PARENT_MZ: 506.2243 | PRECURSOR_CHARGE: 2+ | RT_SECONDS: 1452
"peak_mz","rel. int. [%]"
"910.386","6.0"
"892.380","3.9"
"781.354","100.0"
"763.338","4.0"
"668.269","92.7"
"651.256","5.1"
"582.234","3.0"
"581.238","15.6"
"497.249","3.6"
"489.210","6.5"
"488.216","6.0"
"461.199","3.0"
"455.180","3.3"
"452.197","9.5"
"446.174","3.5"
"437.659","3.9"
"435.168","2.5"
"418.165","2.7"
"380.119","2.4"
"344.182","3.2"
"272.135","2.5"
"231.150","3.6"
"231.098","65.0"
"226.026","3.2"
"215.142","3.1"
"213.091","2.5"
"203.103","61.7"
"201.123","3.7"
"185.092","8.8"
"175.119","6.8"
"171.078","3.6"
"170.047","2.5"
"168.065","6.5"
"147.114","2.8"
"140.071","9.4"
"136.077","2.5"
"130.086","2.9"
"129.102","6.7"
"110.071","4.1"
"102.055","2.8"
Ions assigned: 102.06 immonium E | 175.12 y_1 | 201.12 IS internal | 203.10 a_2 | 213.09 b_2-H2O | 231.10 b_2 | 272.14 y_2-NH3 | 344.18 b_3 | 435.17 y_3-NH3 | 452.20 y_3 | 581.24 y_4 | 668.27 y_5 | 763.34 y_6-H2O | 781.35 y_6 | 892.38 y_7-H2O | 910.39 y_7
Best hit: TEISEM(+31.99)NR [90%]
Monoisotopic mass: 1010.4339 Da
Cleavages seen: 6 of 7
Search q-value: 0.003
Source protein: Keratin, type II cytoskeletal 8 (KRT8, P05787)
Order taken from the database: M6-N7

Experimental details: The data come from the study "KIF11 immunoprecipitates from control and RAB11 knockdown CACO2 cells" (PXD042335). Sampled organism(s): Homo sapiens. Conditions of this sample: strain: Caco2; material: cell lysate immunoprecipitate. The protease used was trypsin. Spectra were acquired by HCD fragmentation; the instrument was Q Exactive HF.